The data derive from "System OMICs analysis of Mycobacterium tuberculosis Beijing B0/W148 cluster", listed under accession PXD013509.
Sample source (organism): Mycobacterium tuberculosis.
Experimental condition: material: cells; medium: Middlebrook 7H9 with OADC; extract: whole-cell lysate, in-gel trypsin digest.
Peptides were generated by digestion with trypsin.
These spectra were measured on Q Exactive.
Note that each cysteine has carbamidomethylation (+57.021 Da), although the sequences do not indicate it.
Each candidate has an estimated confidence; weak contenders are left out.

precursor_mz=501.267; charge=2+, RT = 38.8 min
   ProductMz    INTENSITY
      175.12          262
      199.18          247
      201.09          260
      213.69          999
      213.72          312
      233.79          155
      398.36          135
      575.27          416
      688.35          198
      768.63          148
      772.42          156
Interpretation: EALLAEAER
Probability correct: 0.99
Elemental formula: C42H72N12O16 | Theoretical neutral mass: 1000.5189 Da | Explained intensity: 35% | Residues the ladder does not order: E1-A2, A5-E8
Assignments: y5 = 575.27 | y1 = 175.12 | b2 = 201.09 | y6 = 688.35